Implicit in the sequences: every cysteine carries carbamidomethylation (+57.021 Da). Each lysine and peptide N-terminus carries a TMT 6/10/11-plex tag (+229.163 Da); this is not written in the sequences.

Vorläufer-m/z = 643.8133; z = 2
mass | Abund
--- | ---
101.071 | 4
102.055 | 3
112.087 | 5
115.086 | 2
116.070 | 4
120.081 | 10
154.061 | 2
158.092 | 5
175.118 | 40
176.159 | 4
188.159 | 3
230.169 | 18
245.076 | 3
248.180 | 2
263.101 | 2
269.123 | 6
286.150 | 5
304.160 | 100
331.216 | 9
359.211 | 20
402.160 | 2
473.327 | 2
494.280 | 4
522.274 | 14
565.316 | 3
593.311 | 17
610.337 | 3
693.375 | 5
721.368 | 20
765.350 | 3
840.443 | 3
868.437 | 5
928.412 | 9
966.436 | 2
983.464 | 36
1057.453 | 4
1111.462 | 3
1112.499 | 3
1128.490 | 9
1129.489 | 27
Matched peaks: {"175.118": "y1 +R", "304.160": "y2 +E", "765.350": "y6", "928.412": "y7 +Y", "359.211": "b1 +E", "522.274": "b2 +Y", "593.311": "b3 +A", "721.368": "b4 +Q", "868.437": "b5 +F", "983.464": "b6 +D", "1112.499": "b7 +E", "158.092": "y1-NH3", "286.150": "y2-H2O", "402.160": "y3-NH3", "966.436": "b6-NH3", "331.216": "a1", "494.280": "a2", "565.316": "a3", "693.375": "a4", "840.443": "a5", "245.076": "internal-DE", "263.101": "internal-FD", "101.071": "immonium Q", "102.055": "immonium E", "112.087": "immonium R-NH3", "120.081": "immonium F", "230.169": "whole tag"}
Candidates:
1. EYAQFDER | high
Mods: only the fixed ones
Molecular formula: C54[13C]4H84N13[15N]O19
Calculated monoisotopic mass: 1285.6142 Da
Mass error: -1.6 ppm
Matched intensity: 83%
From protein: WASH complex subunit strumpellin (NEMVEDRAFT_v1g176303, A7T1T2)
Location: 185-192
Measured neutral mass: 1285.612 Da

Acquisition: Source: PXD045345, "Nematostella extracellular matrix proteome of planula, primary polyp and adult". The sample was obtained from Nematostella vectensis. Cleavage enzyme: trypsin. Recorded on Q Exactive.